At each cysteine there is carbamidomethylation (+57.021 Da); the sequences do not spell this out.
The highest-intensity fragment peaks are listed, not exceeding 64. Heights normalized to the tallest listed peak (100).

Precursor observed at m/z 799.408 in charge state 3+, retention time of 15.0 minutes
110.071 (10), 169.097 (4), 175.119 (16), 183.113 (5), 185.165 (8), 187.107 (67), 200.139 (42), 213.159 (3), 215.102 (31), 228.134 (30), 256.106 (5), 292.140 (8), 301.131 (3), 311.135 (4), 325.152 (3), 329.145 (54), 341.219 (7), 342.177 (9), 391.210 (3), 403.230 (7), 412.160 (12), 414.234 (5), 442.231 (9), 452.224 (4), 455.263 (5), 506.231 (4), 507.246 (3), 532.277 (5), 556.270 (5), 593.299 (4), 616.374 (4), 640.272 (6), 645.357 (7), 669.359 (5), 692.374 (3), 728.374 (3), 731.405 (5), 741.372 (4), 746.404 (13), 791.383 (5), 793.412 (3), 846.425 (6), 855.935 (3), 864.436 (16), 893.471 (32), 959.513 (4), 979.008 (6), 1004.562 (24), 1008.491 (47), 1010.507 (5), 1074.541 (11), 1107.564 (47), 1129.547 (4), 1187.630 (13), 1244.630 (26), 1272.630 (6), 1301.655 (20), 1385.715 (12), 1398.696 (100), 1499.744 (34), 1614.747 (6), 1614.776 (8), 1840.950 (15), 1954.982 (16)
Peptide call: DVNINIIDTPGHVDFTIEVER, 99%
Mods: none
Chemical formula: C105H166N28O36
Theoretical neutral mass: 2395.2020 Da
Explained intensity: 81%
Bonds covered: 18 of 20
Residues the ladder does not order: D1-V2, V19-E20
Peak labels: {"imm H": 110.071, "y1": 175.119, "a2": 187.107, "int NI-CO": 200.139, "b2": 215.102, "int NI": 228.134, "int PGH": 292.140, "b3-H2O": 311.135, "b3": 329.145, "int INI": 341.219, "int NIN": 342.177, "int PGHV": 391.210, "y3": 403.230, "a4": 414.234, "b4": 442.231, "int NINI": 455.263, "y4": 532.277, "b5": 556.270, "y5": 645.357, "b6": 669.359, "y13-H2O++": 741.372, "y6": 746.404, "precursor-H2O+++": 793.412, "y15-NH3++": 855.935, "y15++": 864.436, "y7": 893.471, "y8": 1008.491, "y9": 1107.564, "y10": 1244.630, "b12-NH3": 1272.630, "y11": 1301.655, "y12": 1398.696, "y13": 1499.744, "y14": 1614.776, "y16": 1840.950, "y17": 1954.982}

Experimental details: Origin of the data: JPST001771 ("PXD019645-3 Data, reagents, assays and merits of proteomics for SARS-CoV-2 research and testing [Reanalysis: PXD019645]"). Recorded for this sample: material: cells. The proteins had been digested by trypsin. For these measurements the instrument was Orbitrap Fusion Lumos.